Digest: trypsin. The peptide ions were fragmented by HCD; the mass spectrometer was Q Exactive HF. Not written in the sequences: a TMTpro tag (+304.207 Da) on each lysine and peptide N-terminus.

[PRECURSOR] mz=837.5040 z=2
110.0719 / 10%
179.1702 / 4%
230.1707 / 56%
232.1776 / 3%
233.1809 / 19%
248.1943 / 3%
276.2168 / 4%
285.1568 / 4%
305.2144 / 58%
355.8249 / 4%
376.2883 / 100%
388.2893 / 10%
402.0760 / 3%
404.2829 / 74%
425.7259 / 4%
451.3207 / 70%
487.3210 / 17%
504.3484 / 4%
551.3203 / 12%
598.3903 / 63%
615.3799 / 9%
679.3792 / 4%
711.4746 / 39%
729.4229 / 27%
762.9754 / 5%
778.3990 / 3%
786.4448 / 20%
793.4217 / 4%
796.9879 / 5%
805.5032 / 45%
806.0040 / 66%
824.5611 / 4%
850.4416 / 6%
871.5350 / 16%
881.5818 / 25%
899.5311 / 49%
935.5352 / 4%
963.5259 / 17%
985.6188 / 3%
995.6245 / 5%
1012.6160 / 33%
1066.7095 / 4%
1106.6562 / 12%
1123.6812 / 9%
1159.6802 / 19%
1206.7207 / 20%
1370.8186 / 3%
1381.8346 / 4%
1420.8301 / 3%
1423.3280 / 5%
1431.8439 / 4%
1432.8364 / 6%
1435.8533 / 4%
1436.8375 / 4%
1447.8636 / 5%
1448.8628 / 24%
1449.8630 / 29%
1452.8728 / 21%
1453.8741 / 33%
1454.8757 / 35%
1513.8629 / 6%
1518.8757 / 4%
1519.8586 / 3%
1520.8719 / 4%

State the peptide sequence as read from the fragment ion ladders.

The precursor ion (m/z 837.5040, charge 2+) has a neutral mass of 1672.993 Da.

y ladder from the C-terminus, baseline water + proton = 19.018:
y1 451.3207: +432.3029 = K(+304.21)
y2 598.3903: +147.0696 = F
y3 711.4746: +113.0843 = L/I
y4 824.5611: +113.0865 = L/I
y5 881.5818: +57.0207 = G
y6 995.6245: +114.0427 = N
y7 1123.6812: +128.0567 = Q
Final y -> MH+: 550.32 = a gap, perhaps M(+15.99) + V, after taking off the terminal +304.21

The b series goes from the N-terminus, and its starting value is a proton (1.007):
b1 404.2829: +403.2756 = V with the terminal +304.21
b2 551.3203: +147.0374 = M(+15.99)
b3 679.3792: +128.0589 = Q
b4 793.4217: +114.0425 = N
b5 850.4416: +57.0199 = G
b6 963.5259: +113.0843 = L/I
Final b -> MH+ less water: 692.46 = a gap (residues unknown)

Result: VM[Oxidation]QNGLLFK, 1672.983 Da (calculated). The mass differences alone cannot distinguish L from I.

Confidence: high
Peak annotations: int. NGL at 285.1568, cleaved tag at 305.2144, a(1) at 376.2883, b(1) at 404.2829, y(1) at 451.3207, b(2)-CH4SO at 487.3210, b(2) at 551.3203, y(2) at 598.3903, b(3)-CH4SO at 615.3799, b(3) at 679.3792, y(3) at 711.4746, b(4)-CH4SO at 729.4229, b(5)-CH4SO at 786.4448, b(4) at 793.4217, parent-CH4SO^2+ at 805.5032, parent-CH4SO^2+ iso1 at 806.0040, y(4) at 824.5611, b(5) at 850.4416, y(5) at 881.5818, b(6)-CH4SO at 899.5311, a(6) at 935.5352, b(6) at 963.5259, y(6) at 995.6245, b(7)-CH4SO at 1012.6160, y(7)-NH3 at 1106.6562, y(7) at 1123.6812, b(8)-CH4SO at 1159.6802, y(8)-CH4SO at 1206.7207